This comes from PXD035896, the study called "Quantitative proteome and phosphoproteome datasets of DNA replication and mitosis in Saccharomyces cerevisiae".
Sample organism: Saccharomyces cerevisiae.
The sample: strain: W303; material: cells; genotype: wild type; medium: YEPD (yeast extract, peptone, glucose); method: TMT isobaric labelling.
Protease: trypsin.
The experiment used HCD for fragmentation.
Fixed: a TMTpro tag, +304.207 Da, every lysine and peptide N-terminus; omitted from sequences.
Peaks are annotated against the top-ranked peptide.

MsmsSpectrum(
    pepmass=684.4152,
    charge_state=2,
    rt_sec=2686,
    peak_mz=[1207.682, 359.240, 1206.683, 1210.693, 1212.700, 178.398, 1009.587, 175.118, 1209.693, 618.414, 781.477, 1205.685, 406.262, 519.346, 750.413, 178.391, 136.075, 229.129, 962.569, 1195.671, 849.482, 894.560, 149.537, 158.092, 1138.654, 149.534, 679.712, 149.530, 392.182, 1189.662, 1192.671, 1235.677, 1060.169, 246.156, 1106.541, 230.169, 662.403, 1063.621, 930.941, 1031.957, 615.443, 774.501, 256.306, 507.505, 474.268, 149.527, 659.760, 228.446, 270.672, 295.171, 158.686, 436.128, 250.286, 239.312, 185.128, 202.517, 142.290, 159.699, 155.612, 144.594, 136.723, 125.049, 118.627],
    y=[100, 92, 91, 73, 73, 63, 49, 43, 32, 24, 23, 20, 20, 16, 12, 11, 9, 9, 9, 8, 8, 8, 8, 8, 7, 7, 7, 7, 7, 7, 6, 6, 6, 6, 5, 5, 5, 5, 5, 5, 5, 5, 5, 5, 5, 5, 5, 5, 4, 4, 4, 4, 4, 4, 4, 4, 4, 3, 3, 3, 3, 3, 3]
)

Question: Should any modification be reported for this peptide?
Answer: None.

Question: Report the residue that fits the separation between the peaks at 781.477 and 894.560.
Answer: The spacing comes out at 113.083. That corresponds to leucine or isoleucine (L/I), residue mass 113.084.

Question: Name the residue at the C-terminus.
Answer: R = arginine.

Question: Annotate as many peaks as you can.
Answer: 175.118: y1, 246.156: y2, 359.240: y3, 474.268: y4, 750.413: y6, 849.482: y7, 962.569: y8, 406.262: b1, 519.346: b2, 618.414: b3, 781.477: b4, 894.560: b5, 1009.587: b6, 158.092: y1-NH3, 229.129: y2-NH3, 392.182: internal-YLD, 136.075: immonium Y

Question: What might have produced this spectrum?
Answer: {"TLVYLDIAR": 0.99}

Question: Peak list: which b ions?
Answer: b1, b2, b3, b4, b5 and b6.

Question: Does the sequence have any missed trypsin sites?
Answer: Zero missed sites.

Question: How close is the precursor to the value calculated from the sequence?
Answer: That is an error of +1.0 ppm, since the calculated m/z is 684.4145.

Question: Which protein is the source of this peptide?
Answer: Peroxisomal membrane protein PEX25 (PEX25, Q02969), residues 336 to 344.